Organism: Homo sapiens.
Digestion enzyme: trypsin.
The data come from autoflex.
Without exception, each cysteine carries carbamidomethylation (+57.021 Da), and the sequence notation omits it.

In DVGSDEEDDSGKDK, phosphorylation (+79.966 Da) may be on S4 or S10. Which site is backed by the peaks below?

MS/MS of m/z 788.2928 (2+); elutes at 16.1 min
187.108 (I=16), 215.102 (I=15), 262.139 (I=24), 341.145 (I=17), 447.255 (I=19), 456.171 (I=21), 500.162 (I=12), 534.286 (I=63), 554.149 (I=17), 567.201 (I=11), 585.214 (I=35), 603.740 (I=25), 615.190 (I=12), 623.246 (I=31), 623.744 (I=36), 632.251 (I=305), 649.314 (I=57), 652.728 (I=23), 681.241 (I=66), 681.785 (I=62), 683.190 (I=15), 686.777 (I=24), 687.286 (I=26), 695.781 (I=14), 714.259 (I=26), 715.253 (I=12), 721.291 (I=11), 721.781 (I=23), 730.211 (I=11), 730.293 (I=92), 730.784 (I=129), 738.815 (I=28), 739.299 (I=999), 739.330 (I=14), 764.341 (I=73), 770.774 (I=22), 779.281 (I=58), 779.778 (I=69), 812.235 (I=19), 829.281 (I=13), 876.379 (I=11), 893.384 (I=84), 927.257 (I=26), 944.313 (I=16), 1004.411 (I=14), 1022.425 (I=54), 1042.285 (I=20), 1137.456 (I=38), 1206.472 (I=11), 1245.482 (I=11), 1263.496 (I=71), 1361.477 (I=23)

The modified residue is S4: DVGS[Phospho]DEEDDSGKDK. The observation of y5 at 534.286, y7 at 764.341 and y8 at 893.384 is consistent with S4 and inconsistent with S10.

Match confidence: very strong, 99%
Labelled peaks: {"a2": 187.108, "b2": 215.102, "y2": 262.139, "b4-H3PO4": 341.145, "y4": 447.255, "b5-H3PO4": 456.171, "y5": 534.286, "b5": 554.149, "b6-H3PO4": 585.214, "y11-H3PO4^2": 603.740, "y12-H3PO4^2": 632.251, "y6": 649.314, "y11^2": 652.728, "y12^2": 681.241, "y13-H3PO4^2": 681.785, "b6": 683.190, "b7-H3PO4": 714.259, "p-H3PO4^2": 739.299, "y7": 764.341, "p-H2O^2": 779.281, "p-NH3^2": 779.778, "b7": 812.235, "b8-H3PO4": 829.281, "y8": 893.384, "b8": 927.257, "b9-H3PO4": 944.313, "y9-H2O": 1004.411, "y9": 1022.425, "b9": 1042.285, "y10": 1137.456, "y11-H3PO4": 1206.472, "y12-H3PO4": 1263.496, "y12": 1361.477}